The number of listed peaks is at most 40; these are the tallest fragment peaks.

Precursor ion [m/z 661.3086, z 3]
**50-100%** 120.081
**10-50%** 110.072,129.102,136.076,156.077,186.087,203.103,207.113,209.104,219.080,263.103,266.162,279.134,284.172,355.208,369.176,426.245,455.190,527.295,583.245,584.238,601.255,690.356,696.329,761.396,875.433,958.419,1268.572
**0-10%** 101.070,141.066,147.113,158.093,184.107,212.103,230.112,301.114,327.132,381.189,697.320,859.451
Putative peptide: QTANGEIFDMNAYTAAHK (prob. 99%)
Backbone bonds with an ion: 11 of 17
From protein: Probable endolytic peptidoglycan transglycosylase RlpA (rlpA, S5ZQS7)
Order not fixed by the main ion series: Q1-T2, A3-E6, F8-M10
Annotated peaks: 147.113 (y1); 284.172 (y2); 355.208 (y3); 426.245 (y4); 527.295 (y5); 690.356 (y6); 761.396 (y7); 875.433 (y8); 1268.572 (y11); 230.112 (b2); 601.255 (b6); 129.102 (y1-H2O); 266.162 (y2-H2O); 212.103 (b2-H2O); 455.190 (b5-NH3); 583.245 (b6-H2O); 584.238 (b6-NH3); 696.329 (b7-H2O); 697.320 (b7-NH3); 958.419 (b9-H2O); 101.070 (a1); 158.093 (internal-AN-CO); 186.087 (internal-AN); 209.104 (internal-AH); 263.103 (internal-FD); 301.114 (internal-NGE); 381.189 (internal-TAAH); 110.072 (imm. H); 120.081 (imm. F); 136.076 (imm. Y)

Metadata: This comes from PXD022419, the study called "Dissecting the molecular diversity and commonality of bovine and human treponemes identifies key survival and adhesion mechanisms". The sample: organism: Treponema pedis; material: cell pellet. Protein cleavage by trypsin. The measurements were made on Q Exactive.